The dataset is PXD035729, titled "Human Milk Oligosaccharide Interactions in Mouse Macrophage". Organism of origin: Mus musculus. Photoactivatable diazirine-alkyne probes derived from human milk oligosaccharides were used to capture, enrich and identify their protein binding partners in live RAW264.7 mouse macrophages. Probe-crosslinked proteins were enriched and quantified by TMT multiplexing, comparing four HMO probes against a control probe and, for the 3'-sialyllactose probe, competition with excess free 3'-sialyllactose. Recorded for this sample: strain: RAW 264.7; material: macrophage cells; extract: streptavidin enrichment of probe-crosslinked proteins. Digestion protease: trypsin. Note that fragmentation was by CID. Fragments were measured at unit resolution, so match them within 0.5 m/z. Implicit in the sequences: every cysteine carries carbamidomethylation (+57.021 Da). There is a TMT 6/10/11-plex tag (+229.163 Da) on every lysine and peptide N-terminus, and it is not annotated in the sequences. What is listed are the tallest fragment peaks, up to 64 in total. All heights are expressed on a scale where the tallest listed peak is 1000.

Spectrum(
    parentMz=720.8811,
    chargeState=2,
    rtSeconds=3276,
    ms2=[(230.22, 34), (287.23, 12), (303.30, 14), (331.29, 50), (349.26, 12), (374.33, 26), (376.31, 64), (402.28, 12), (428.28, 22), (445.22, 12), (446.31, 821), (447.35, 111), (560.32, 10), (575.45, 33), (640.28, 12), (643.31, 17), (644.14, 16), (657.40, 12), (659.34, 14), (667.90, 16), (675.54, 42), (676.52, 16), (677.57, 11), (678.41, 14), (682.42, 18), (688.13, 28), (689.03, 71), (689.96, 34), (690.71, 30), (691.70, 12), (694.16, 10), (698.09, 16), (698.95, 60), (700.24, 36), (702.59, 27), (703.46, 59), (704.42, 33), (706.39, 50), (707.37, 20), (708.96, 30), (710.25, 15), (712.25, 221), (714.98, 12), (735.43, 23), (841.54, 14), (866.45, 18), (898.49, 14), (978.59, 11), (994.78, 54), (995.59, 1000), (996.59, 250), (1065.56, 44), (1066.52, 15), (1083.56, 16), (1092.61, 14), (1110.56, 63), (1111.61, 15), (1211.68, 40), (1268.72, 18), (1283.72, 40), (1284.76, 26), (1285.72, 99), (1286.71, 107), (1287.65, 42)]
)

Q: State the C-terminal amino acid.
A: The residue is lysine (K).

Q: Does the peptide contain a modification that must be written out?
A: No, none to report.

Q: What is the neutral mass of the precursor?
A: 1439.748 Da, the result of (m/z minus 1.00728) times 2.

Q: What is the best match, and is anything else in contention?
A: TDPYCQAK [0.99]

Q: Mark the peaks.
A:
| m/z | ion |
|---|---|
| 995.59 | y6 |
| 446.31 | b2 |
| 996.59 | y6 isotope |
| 712.25 | prec-H2O++ |
| 447.35 | y2 |
| 376.31 | y1 |
| 1110.56 | y7 |
| 331.29 | b1 |
| 706.39 | b4 |
| 1065.56 | b7 |
| 575.45 | y3 |
| 735.43 | y4 |
| 428.28 | b2-H2O |
| 707.37 | b4 isotope |
| 866.45 | b5 |
| 1111.61 | y7 isotope |
| 1066.52 | b7 isotope |

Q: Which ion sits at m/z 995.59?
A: The peak at m/z 995.59 is assigned to y6, which represents the last 6 residues (PYCQAK), charge 1+.

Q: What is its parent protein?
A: Bis(monoacylglycero)phosphate synthase CLN5 (Cln5, Q3UMW8), residues 49 to 56.

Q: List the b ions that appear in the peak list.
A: b1, b2, b4, b5 and b7.